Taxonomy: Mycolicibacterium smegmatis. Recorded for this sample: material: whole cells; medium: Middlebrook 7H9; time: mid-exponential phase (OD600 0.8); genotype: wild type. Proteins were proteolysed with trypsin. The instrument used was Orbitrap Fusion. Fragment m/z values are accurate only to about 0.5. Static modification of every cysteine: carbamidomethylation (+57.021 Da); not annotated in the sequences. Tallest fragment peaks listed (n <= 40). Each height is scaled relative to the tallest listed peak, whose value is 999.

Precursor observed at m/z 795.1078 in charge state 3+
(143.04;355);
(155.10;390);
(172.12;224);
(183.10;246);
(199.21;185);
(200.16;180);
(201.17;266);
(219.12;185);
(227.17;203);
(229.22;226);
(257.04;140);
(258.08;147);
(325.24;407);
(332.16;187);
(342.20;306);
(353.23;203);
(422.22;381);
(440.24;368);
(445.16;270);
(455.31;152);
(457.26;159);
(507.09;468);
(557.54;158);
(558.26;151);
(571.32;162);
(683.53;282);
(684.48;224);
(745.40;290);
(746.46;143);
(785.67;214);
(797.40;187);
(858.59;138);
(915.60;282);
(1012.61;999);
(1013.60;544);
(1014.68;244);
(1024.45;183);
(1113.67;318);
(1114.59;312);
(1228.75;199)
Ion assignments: y9 1012.61, y9 iso1 1013.60, y9++ 507.09, b5-NH3 440.24, y10 1113.67, y6 745.40, y8 915.60, b2-NH3 183.10, a3 or b5++ 229.22, a2 172.12, y14++ 785.67, b4-NH3 353.23, y11 1228.75, b8-NH3 797.40, b6-NH3 571.32, b5 457.26, y10++ 557.54, y6 iso1 746.46, b3 or y4++ 257.04, y7 858.59
Proposed sequence: QAGISMLLIDLDTPGITMRPIK, probability 99%
PTMs: none
Molecular formula: C105H183N27O31S2
Theoretical neutral mass: 2382.3015 Da
Error: +0.0 ppm
Intensity explained: 53%
Bonds covered: 8 of 21
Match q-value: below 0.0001
Protein match: Acyl-CoA dehydrogenase (MSMEI_6339, I7FN87)
Protein's organism: Mycolicibacterium smegmatis
Precursor neutral mass: 2382.302 Da